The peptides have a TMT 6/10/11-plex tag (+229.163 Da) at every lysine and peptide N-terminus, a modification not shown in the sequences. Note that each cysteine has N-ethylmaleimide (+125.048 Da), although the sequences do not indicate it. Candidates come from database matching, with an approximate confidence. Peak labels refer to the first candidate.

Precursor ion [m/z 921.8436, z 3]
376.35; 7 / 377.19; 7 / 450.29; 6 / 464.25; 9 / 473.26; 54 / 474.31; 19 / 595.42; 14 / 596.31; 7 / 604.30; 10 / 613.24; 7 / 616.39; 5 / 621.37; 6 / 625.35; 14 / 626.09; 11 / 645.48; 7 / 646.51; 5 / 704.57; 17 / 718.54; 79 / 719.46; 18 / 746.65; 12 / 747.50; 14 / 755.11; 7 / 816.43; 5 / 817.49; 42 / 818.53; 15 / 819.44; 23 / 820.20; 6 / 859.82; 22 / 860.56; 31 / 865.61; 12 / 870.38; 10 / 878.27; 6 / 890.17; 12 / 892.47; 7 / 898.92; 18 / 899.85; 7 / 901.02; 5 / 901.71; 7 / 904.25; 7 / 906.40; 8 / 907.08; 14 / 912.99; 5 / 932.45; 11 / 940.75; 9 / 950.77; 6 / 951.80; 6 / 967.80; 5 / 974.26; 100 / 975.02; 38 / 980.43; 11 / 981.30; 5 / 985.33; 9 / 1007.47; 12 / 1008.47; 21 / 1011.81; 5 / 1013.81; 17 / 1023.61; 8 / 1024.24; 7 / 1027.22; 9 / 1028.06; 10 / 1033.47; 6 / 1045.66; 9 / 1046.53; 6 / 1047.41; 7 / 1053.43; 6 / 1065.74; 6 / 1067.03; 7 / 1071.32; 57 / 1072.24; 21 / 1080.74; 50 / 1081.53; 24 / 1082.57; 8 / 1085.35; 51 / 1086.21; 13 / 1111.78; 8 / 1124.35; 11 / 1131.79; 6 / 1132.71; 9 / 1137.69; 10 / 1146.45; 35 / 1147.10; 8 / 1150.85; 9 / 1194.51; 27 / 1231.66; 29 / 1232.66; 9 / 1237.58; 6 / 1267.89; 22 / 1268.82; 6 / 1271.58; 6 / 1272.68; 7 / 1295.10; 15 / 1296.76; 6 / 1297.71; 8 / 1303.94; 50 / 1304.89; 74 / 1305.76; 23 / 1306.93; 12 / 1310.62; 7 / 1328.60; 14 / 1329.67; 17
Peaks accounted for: y1 +K (376.35) | y2 +P (473.26) | y3 +M (604.30) | y5 +VN (817.49) | y6 +D (932.45) | y7 +L (1045.66) | y9 +PE (1271.58) | y10 +G (1328.60) | y16^2+ (1085.35) | y17^2+ +M (1150.85) | b2 +FS (464.25) | b3 +M (595.42) | b6 +PSL (892.47) | b7^2+ +K (625.35) | b14^2+ (974.26) | b15^2+ +V (1023.61) | b16^2+ +N (1080.74) | b17^2+ +M (1146.45) | b7-H2O (1231.66) | y4 or b9^2+ (718.54) | y18^2+ or b18^2+ (1194.51) | y2 13C (474.31) | b3 13C (596.31) | y5 13C (818.53) | y7 13C (1046.53) | b7-H2O 13C (1232.66)
Hits:
- FSMPSLKGEGPELDVNMPK (99%)
Modifications: only the fixed ones
Theoretical neutral mass: 2762.4955 Da
Explained intensity: 40%
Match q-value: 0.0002
From protein: AHNAK nucleoprotein (Ahnak, E9Q616)
Position in protein: 1005-1023
Protein's organism: Mus musculus
Neutral mass: 2762.509 Da
Residues the ladder does not order: F1-S2, P4-L6, G8-E9, P11-E12

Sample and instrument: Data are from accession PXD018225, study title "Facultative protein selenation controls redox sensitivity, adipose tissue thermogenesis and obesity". Taxon: Mus musculus. Proteins were digested with trypsin. Instrument and fragmentation method: LTQ Orbitrap Velos, CID. Fragment m/z values are accurate only to about 0.5.